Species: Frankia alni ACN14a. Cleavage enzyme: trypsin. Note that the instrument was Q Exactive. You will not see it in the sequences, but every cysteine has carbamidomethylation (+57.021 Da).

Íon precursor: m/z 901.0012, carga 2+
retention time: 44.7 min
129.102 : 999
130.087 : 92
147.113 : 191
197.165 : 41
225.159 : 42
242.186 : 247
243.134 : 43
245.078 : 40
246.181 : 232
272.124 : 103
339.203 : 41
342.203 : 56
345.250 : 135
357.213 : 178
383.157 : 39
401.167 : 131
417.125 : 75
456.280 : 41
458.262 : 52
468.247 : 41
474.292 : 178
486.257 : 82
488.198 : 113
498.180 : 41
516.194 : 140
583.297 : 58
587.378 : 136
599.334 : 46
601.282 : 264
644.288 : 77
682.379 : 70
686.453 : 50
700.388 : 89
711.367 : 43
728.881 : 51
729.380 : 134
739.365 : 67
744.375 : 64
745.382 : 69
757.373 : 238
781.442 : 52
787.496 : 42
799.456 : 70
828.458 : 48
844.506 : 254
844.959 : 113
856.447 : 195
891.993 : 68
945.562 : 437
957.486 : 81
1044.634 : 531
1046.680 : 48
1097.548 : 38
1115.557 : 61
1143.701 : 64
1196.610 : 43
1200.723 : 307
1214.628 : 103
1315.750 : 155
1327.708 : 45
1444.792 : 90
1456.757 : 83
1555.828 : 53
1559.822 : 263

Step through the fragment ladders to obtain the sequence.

The neutral mass is 1799.988 Da for the 2+ precursor at m/z 901.0012.

y series, read from the C-terminus, beginning at water plus a proton (19.018):
y1 147.113: +128.095 = K
y2 246.181: +99.068 = V
y3 345.250: +99.069 = V
y4 474.292: +129.042 = E
y5 587.378: +113.086 = L/I
y6 686.453: +99.075 = V
y7 787.496: +101.043 = T
y8 844.506: +57.010 = G
y9 945.562: +101.056 = T
y10 1044.634: +99.072 = V
y11 1143.701: +99.067 = V
y12 1200.723: +57.022 = G
y13 1315.750: +115.027 = D
y14 1444.792: +129.042 = E
y15 1559.822: +115.030 = D
Subtract the last y ion from the whole peptide (MH+): 241.17 = a gap (could be K + L/I, in either order)

b series, reading in from the N-terminus, initial value a proton (1.007):
b2 242.186: +241.179 = a gap (could be K + L/I, in either order)
b3 357.213: +115.027 = D
b4 486.257: +129.044 = E
b5 601.282: +115.025 = D
b 757.373: +156.091 = a gap (could be R, or G + V, in either order)
b 856.447: +99.074 = V
b 957.486: +101.039 = T
b 1115.557: +158.071 = a gap (could be A + S, or G + T, in either order)
b 1214.628: +99.071 = V
b 1327.708: +113.080 = L/I
b 1456.757: +129.049 = E
b 1555.828: +99.071 = V
MH+ less water exceeds the last b ion by 227.16, corresponding to a gap (could be A + R, or K + V, in either order)

Combined: [241.179 Da]DEDGVVTGTVLEVVK. These steps give only the mass of each gap. L is written for L/I.

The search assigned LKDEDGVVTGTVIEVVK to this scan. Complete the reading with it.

241.179 = LK (calculated 241.179)
The whole peptide comes to 1799.988 Da, against 1799.988 measured.

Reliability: firm, 99%
Fragment assignments:
129.102	y1-H2O
130.087	y1-NH3
147.113	y1
225.159	b2-NH3
242.186	b2
243.134	internal-IE
245.078	internal-DE
246.181	y2
272.124	internal-DGV
339.203	b3-H2O
342.203	internal-VIE
345.250	y3
357.213	b3
401.167	internal-EDGV
417.125	internal-DEDG
456.280	y4-H2O
458.262	a4
468.247	b4-H2O
474.292	y4
486.257	b4
488.198	internal-KDED
587.378	y5
601.282	b5
686.453	y6
728.881	b14++
729.380	a7
739.365	b7-H2O
757.373	b7
787.496	y7
844.506	y8
856.447	b8
891.993	precursor-H2O++
945.562	y9
957.486	b9
1044.634	y10
1097.548	b11-H2O
1115.557	b11
1143.701	y11
1196.610	b12-H2O
1200.723	y12
1214.628	b12
1315.750	y13
1327.708	b13
1444.792	y14
1456.757	b14
1555.828	b15
1559.822	y15